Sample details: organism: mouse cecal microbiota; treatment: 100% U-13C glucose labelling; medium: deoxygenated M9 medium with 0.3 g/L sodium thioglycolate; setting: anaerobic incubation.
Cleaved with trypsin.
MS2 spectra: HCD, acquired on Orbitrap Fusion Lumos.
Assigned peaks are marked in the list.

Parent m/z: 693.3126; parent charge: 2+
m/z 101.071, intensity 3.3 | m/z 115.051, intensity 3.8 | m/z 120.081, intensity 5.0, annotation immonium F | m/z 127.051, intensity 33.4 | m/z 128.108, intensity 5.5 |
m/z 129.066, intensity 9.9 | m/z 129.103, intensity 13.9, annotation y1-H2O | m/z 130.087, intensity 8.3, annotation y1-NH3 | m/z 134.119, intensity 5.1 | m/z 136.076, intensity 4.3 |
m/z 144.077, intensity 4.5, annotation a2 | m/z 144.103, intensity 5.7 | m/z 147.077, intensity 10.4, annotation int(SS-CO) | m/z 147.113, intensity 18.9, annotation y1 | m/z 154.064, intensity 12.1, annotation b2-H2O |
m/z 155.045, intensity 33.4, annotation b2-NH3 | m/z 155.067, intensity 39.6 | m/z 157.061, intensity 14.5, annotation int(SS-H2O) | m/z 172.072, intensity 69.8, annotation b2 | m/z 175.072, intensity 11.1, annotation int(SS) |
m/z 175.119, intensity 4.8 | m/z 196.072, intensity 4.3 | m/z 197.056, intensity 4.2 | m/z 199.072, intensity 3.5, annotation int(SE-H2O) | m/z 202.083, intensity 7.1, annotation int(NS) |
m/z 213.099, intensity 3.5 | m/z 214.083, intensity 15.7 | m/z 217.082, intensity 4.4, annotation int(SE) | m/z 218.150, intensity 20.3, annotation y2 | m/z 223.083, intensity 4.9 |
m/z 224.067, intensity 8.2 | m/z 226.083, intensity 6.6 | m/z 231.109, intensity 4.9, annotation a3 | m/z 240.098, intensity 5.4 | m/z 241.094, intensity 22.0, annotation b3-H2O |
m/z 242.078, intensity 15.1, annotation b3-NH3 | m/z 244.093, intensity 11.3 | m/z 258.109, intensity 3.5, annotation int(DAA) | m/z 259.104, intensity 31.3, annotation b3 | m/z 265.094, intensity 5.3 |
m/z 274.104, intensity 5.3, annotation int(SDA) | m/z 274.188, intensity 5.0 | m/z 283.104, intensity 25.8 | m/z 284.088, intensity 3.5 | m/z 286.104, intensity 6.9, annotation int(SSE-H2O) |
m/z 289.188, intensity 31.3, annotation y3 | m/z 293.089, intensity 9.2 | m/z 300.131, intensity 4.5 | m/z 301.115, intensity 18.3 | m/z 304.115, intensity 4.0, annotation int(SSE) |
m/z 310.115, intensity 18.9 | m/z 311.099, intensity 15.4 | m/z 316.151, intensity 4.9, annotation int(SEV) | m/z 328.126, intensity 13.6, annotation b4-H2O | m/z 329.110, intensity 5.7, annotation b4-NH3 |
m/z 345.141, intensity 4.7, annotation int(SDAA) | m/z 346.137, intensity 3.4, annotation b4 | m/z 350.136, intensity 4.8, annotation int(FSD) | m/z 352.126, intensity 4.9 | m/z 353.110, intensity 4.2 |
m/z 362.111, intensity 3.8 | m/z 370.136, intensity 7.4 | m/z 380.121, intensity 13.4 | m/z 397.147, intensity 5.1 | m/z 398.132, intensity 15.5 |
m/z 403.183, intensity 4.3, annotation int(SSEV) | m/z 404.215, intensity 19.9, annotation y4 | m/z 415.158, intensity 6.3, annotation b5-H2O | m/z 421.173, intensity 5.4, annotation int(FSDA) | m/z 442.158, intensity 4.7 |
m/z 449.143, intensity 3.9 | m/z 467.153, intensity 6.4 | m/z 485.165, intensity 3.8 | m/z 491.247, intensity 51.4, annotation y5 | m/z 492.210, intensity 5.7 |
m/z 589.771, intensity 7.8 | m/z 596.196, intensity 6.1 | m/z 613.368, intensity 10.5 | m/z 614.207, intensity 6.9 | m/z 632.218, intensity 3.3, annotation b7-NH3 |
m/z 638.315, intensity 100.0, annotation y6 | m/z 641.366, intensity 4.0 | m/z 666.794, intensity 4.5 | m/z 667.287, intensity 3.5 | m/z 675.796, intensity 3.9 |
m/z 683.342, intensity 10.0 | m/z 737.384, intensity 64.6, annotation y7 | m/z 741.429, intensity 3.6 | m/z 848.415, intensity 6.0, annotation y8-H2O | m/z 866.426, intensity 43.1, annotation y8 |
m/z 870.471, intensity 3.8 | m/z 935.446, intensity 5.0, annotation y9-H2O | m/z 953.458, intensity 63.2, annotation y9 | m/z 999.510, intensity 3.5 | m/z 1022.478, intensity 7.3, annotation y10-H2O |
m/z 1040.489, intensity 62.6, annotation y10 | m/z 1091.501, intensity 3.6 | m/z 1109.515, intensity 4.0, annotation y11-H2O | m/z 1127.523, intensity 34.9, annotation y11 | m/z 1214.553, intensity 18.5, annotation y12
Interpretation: GNSSSSEVFSDAAK
Estimated probability: 99%
Calculated monoisotopic mass: 1384.6107 Da
Precursor mass error: -0.0 ppm
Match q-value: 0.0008
Measured neutral mass: 1384.611 Da
Order not fixed by the main ion series: G1-N2